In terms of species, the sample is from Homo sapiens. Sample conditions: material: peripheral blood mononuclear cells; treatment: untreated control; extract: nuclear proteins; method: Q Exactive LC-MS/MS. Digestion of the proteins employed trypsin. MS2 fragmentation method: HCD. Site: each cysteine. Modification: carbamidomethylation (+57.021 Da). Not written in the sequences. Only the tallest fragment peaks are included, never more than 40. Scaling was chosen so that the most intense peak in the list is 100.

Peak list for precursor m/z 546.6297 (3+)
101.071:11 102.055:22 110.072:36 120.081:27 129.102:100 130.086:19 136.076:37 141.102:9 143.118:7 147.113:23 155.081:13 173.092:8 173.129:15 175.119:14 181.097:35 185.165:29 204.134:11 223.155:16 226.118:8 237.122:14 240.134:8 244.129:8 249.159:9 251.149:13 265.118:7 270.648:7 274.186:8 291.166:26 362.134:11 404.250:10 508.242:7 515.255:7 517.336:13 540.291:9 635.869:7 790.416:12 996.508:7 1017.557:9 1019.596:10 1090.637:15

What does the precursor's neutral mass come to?
Using (m/z − 1.00728) × 3, the mass is 1636.867 Da.

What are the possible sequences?
KDTYIENEKLISGK, 99%

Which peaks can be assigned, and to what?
{"102.055": "immonium E", "129.102": "y1-H2O", "130.086": "y1-NH3", "136.076": "immonium Y", "147.113": "y1", "173.092": "b3++", "204.134": "y2", "226.118": "b2-H2O", "244.129": "b2", "291.166": "y3", "404.250": "y4", "508.242": "b4", "517.336": "y5", "1017.557": "y9"}

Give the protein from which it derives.
Dolichyl-diphosphooligosaccharide--protein glycosyltransferase subunit 1 (RPN1, P04843), residues 579 to 592.

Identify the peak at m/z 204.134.
At m/z 204.134: y2, corresponding to the last 2 residues (GK), charge 1+.

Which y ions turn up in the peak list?
y1, y2, y3, y4, y5 and y9.

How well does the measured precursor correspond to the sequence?
The calculated value is m/z 546.6297, and the resulting error is 0.0 ppm.